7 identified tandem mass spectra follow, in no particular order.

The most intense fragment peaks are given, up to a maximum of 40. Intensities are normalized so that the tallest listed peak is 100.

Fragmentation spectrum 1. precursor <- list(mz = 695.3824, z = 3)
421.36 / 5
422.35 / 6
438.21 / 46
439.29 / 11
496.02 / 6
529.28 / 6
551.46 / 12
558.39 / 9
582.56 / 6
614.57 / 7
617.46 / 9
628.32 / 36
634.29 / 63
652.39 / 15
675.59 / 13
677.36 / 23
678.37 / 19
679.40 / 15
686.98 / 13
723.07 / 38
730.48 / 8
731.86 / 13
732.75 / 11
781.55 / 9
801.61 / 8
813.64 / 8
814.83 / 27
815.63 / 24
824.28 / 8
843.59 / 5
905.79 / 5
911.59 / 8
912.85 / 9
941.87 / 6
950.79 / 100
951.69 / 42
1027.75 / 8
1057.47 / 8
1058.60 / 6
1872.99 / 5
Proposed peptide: ALPYLSGVILFEETLYQK
Estimated probability: 0.90
Modifications: none
Theoretical neutral mass: 2083.1241 Da
Error: +0.6 ppm
Precursor neutral mass: 2083.125 Da
Order not fixed by the main ion series: A1-L2, P3-L5, S6-V8, F11-E12, Q17-K18
Fragment assignments:
- y(3) +YQK, 438.21
- y(4) +L, 551.46
- y(5) +T, 652.39
- y(6) +E, 781.55
- y(8) +FE, 1057.47
- y(8)++, 529.28
- y(16)++, 950.79
- b(5), 558.39
- b(8) +SGV, 801.61
- b(10) +IL, 1027.75
- b(15)++, 824.28
- b(16)++ +Y, 905.79
- y(3)-NH3, 421.36
- y(16)-H2O++, 941.87
- a(6), 617.46
- y(3) isotope, 439.29
- y(8) isotope, 1058.60

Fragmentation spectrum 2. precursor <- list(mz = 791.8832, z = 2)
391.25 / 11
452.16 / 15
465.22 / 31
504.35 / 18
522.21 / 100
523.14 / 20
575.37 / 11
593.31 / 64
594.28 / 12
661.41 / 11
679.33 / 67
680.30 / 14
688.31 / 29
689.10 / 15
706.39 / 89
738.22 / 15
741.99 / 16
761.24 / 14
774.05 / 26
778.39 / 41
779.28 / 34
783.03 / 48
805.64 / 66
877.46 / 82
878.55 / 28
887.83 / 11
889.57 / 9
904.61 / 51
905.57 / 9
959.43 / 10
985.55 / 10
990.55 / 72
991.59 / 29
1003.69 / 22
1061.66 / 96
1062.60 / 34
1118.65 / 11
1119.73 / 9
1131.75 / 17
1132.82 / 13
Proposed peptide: (ac)-M(ox)DFQVVVLAGGTC(cam)K
Estimated probability: 0.99
Modifications: acetylation on the N-terminus, oxidation on M1 and carbamidomethylation on C13
Theoretical neutral mass: 1581.7531 Da
Error: -0.8 ppm
Precursor neutral mass: 1581.752 Da
Order not fixed by the main ion series: M1-F3, G11-K14
Fragment assignments:
- y(4), 465.22
- y(5) +G, 522.21
- y(6) +A, 593.31
- y(7) +L, 706.39
- y(8) +V, 805.64
- y(9) +V, 904.61
- y(10) +V, 1003.69
- y(11) +Q, 1131.75
- b(3) +(ac)-M(ox)DF, 452.16
- b(5) +QV, 679.33
- b(6) +V, 778.39
- b(7) +V, 877.46
- b(8) +L, 990.55
- b(9) +A, 1061.66
- b(10) +G, 1118.65
- y(3)-NH3, 391.25
- y(5)-H2O, 504.35
- y(6)-H2O, 575.37
- b(5)-H2O, 661.41
- p-H2O++, 783.03
- y(5) isotope, 523.14
- y(6) isotope, 594.28
- b(5) isotope, 680.30
- b(7) isotope, 878.55
- y(9) isotope, 905.57
- b(8) isotope, 991.59
- b(9) isotope, 1062.60
- b(10) isotope, 1119.73
- y(11) isotope, 1132.82

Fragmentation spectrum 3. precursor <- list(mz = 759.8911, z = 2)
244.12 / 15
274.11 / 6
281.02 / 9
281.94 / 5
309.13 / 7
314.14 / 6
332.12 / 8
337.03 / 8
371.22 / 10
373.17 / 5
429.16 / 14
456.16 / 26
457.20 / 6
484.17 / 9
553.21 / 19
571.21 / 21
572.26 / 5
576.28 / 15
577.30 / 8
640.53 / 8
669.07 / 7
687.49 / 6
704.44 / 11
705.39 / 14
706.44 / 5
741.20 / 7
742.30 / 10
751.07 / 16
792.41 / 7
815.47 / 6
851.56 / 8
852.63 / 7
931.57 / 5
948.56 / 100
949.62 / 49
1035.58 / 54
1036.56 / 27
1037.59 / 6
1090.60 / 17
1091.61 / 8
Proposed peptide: (pyro)-QAGPFSPFQFGKPK
Estimated probability: 0.99
Modifications: cyclisation to pyroglutamate on the N-terminus
Theoretical neutral mass: 1517.7667 Da
Error: +0.6 ppm
Precursor neutral mass: 1517.768 Da
Order not fixed by the main ion series: Q1-A2, G11-K12, P13-K14
Fragment assignments:
- y(2) +PK, 244.12
- y(4) +GK, 429.16
- y(5) +F, 576.28
- y(6) +Q, 704.44
- y(7) +F, 851.56
- y(8) +P, 948.56
- y(9) +S, 1035.58
- y(11)++ +PF, 640.53
- y(12)++ +G, 669.07
- b(4), 337.03
- b(5) +F, 484.17
- b(6) +S, 571.21
- b(8) +PF, 815.47
- b(10) +QF, 1090.60
- y(8)-NH3, 931.57
- b(6)-H2O, 553.21
- a(4), 309.13
- a(5), 456.16
- p-H2O++, 751.07
- b(6) isotope, 572.26
- y(8) isotope, 949.62
- y(9) isotope, 1036.56
- b(10) isotope, 1091.61

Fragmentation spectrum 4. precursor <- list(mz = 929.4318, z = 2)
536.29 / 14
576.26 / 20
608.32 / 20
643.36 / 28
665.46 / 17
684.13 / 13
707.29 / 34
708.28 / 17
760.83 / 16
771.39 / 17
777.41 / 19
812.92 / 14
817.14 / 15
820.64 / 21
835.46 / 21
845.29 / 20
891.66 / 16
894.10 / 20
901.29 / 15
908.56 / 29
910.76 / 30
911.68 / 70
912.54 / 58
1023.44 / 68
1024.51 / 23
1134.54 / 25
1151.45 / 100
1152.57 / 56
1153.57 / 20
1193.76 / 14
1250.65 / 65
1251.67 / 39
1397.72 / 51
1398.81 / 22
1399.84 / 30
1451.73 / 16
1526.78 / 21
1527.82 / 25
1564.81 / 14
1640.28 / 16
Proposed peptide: AM(ox)IEFVQDNEEEIFK
Estimated probability: 0.99
Modifications: oxidation on M2
Theoretical neutral mass: 1856.8502 Da
Error: -0.6 ppm
From protein: Aldehyde dehydrogenase (D5086_0000165450, A0A4V6A8L8)
Precursor neutral mass: 1856.849 Da
Order not fixed by the main ion series: N9-E10, F14-K15
Fragment assignments:
- y(4), 536.29
- y(5) +E, 665.46
- y(7) +NE, 908.56
- y(8) +D, 1023.44
- y(9) +Q, 1151.45
- y(9)++, 576.26
- y(10) +V, 1250.65
- y(11) +F, 1397.72
- y(12) +E, 1526.78
- y(13)++ +I, 820.64
- y(14)++ +M(ox), 894.10
- b(5), 608.32
- b(6) +V, 707.29
- b(7) +Q, 835.46
- b(12), 1451.73
- b(13) +I, 1564.81
- y(6)-NH3, 777.41
- y(9)-NH3, 1134.54
- b(6) isotope, 708.28
- y(8) isotope, 1024.51
- y(9) isotope, 1152.57
- y(10) isotope, 1251.67
- y(11) isotope, 1398.81
- y(12) isotope, 1527.82

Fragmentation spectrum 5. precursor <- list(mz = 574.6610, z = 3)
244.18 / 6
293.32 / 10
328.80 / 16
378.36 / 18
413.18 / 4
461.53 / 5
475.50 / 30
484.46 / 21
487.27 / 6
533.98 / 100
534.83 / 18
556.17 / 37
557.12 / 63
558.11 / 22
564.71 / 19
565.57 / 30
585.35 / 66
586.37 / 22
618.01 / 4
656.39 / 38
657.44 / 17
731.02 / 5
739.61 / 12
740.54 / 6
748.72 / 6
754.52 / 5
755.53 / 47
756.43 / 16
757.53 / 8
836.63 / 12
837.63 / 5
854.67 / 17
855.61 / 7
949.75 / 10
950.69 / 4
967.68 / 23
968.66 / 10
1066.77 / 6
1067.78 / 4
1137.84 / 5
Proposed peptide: LIIQIDGTIVAPDEPK
Estimated probability: 0.90
Modifications: none
Theoretical neutral mass: 1720.9611 Da
Error: +0.0 ppm
Precursor neutral mass: 1720.961 Da
Order not fixed by the main ion series: I3-T8, D13-E14, P15-K16
Fragment assignments:
- y(2) +PK, 244.18
- y(5) +PDE, 585.35
- y(5)++, 293.32
- y(6) +A, 656.39
- y(6)++, 328.80
- y(7) +V, 755.53
- y(7)++, 378.36
- y(14)++, 748.72
- b(8), 854.67
- b(9) +I, 967.68
- b(9)++, 484.46
- b(10) +V, 1066.77
- b(10)++, 533.98
- b(11) +A, 1137.84
- b(12)++ +P, 618.01
- y(14)-H2O++, 739.61
- b(8)-H2O, 836.63
- b(9)-H2O, 949.75
- b(9)-H2O++, 475.50
- b(14)-H2O++, 731.02
- y(5) isotope, 586.37
- y(6) isotope, 657.44
- y(7) isotope, 756.43
- b(8)-H2O isotope, 837.63
- b(8) isotope, 855.61
- b(9)-H2O isotope, 950.69
- b(9) isotope, 968.66
- b(10) isotope, 1067.78

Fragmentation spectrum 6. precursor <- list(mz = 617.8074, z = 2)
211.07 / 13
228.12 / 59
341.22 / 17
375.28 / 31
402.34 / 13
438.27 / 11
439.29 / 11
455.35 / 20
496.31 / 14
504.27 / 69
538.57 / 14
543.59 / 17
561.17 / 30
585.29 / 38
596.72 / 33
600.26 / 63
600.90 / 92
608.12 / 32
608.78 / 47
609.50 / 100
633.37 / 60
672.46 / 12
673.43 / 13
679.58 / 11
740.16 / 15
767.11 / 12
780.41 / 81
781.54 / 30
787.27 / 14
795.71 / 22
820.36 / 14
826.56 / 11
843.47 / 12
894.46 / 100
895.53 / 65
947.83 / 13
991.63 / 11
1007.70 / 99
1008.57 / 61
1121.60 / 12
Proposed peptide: LNLNFEEAER
Estimated probability: 0.99
Modifications: none
Theoretical neutral mass: 1233.5990 Da
Error: +1.0 ppm
Precursor neutral mass: 1233.600 Da
Order not fixed by the main ion series: A8-R10
Fragment assignments:
- y(3) +AER, 375.28
- y(4) +E, 504.27
- y(5) +E, 633.37
- y(6) +F, 780.41
- y(7) +N, 894.46
- y(8) +L, 1007.70
- y(9) +N, 1121.60
- b(2) +LN, 228.12
- b(3) +L, 341.22
- b(4) +N, 455.35
- b(2)-NH3, 211.07
- b(4)-NH3, 438.27
- b(7)-NH3, 843.47
- p-H2O++, 608.78
- y(6) isotope, 781.54
- y(7) isotope, 895.53
- y(8) isotope, 1008.57

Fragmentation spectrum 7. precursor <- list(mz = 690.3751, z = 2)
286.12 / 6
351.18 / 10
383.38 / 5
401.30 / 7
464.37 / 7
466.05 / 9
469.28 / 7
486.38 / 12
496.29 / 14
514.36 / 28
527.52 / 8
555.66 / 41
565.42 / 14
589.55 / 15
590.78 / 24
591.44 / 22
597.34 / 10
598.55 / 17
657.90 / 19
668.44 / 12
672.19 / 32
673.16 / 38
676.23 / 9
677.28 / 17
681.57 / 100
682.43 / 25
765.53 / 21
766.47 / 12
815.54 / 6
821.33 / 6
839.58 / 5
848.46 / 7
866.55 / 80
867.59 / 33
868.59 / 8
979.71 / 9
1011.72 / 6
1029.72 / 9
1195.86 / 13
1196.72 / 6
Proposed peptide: LATDITAETLGFK
Estimated probability: 0.99
Modifications: none
Theoretical neutral mass: 1378.7344 Da
Error: +0.9 ppm
Precursor neutral mass: 1378.736 Da
Order not fixed by the main ion series: L1-A2, A7-E8, G11-K13
Fragment assignments:
- y(3) +GFK, 351.18
- y(4) +L, 464.37
- y(5) +T, 565.42
- y(7) +AE, 765.53
- y(8) +T, 866.55
- y(9) +I, 979.71
- y(11) +TD, 1195.86
- y(11)++, 598.55
- b(3) +LAT, 286.12
- b(4) +D, 401.30
- b(5) +I, 514.36
- b(8) +TAE, 815.54
- b(10) +TL, 1029.72
- y(8)-H2O, 848.46
- y(11)-H2O++, 589.55
- b(5)-H2O, 496.29
- b(6)-H2O, 597.34
- b(7)-H2O, 668.44
- b(10)-H2O, 1011.72
- a(5), 486.38
- p-H2O++, 681.57
- y(7) isotope, 766.47
- y(8) isotope, 867.59
- y(11) isotope, 1196.72

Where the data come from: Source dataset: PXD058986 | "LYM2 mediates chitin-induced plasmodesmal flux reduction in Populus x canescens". The material is from Populus tremula x Populus alba. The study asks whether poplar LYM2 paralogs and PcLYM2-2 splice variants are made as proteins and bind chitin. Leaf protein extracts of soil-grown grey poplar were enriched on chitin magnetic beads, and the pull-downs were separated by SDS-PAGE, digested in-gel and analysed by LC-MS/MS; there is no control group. Digestion enzyme: trypsin. Run on LTQ Orbitrap Velos. Expect fragment mass errors of up to 0.5 m/z.